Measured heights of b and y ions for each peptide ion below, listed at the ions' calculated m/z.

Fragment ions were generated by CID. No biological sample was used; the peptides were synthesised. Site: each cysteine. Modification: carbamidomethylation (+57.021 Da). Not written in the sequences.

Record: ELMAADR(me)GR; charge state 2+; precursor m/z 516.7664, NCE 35
```text
175.119|9 "y1"
232.140|7 "y2"
243.134|15 "b2"
259.146|2 "y4²⁺"
294.664|2 "y5²⁺"
330.183|7 "y6²⁺"
374.174|8 "b3"
395.703|20 "y7²⁺"
401.200|2 "b7²⁺"
402.257|100 "y3"
429.711|2 "b8²⁺"
445.212|5 "b4"
452.245|93 "y8²⁺"
588.321|3 "y5"
631.276|25 "b6"
659.358|5 "y6"
790.399|3 "y7"
801.392|4 "b7"
858.414|8 "b8"
```

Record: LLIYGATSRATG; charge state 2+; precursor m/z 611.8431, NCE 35
```text
177.087|3 "y2"
227.175|21 "b2"
248.124|3 "y3"
340.259|17 "b3"
404.225|12 "y4"
442.217|5 "y9²⁺"
488.285|15 "b9²⁺"
491.257|20 "y5"
498.759|25 "y10²⁺"
503.323|16 "b4"
523.803|34 "b10²⁺"
555.301|8 "y11²⁺"
560.344|21 "b5"
574.327|100 "b11²⁺"
592.305|20 "y6"
631.381|10 "b6"
663.342|14 "y7"
720.363|54 "y8"
732.429|9 "b7"
819.461|5 "b8"
883.427|55 "y9"
975.562|20 "b9"
996.511|24 "y10"
1046.599|41 "b10"
1109.595|1 "y11"
```

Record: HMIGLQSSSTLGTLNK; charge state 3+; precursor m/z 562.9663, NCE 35
```text
261.156|10 "y2"
269.107|3 "b2"
340.681|10 "b6²⁺"
374.240|7 "y3"
384.197|7 "b7²⁺"
417.240|3 "y8²⁺"
427.713|10 "b8²⁺"
439.212|3 "b4"
471.229|3 "b9²⁺"
475.287|17 "y4"
504.272|34 "y10²⁺"
521.753|10 "b10²⁺"
532.309|100 "y5"
578.295|34 "b11²⁺"
606.806|28 "b12²⁺"
645.393|21 "y6"
657.330|14 "b13²⁺"
680.355|14 "b6"
713.872|7 "b14²⁺"
746.441|14 "y7"
767.387|3 "b7"
770.893|24 "b15²⁺"
833.473|14 "y8"
920.505|3 "y9"
1007.537|3 "y10"
```

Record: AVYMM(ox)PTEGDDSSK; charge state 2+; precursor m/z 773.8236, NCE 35
```text
321.177|2 "y3"
334.176|7 "b3"
436.204|3 "y4"
465.217|5 "b4"
468.201|1 "y9²⁺"
541.719|6 "y10²⁺"
551.231|2 "y5"
607.239|10 "y11²⁺"
608.252|12 "y6"
612.252|31 "b5"
688.771|57 "y12²⁺"
709.305|3 "b6"
737.295|7 "y7"
738.305|6 "y13²⁺"
810.352|2 "b7"
838.342|1 "y8"
935.395|100 "y9"
939.395|5 "b8"
996.417|1 "b9"
1082.431|24 "y10"
1111.443|2 "b10"
1213.471|9 "y11"
1226.470|1 "b11"
1376.534|5 "y12"
1400.534|1 "b13"
```

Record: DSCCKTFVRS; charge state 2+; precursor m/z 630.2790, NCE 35
```text
203.066|4 "b2"
262.151|10 "y2"
361.219|8 "y3"
363.097|7 "b3"
369.219|2 "y6²⁺"
376.639|1 "b6²⁺"
449.234|11 "y7²⁺"
499.707|3 "b8²⁺"
508.288|35 "y4"
523.128|15 "b4"
529.250|45 "y8²⁺"
572.766|100 "y9²⁺"
577.758|56 "b9²⁺"
609.336|63 "y5"
651.223|6 "b5"
737.430|27 "y6"
752.270|13 "b6"
897.461|24 "y7"
899.339|5 "b7"
998.407|6 "b8"
1057.492|10 "y8"
```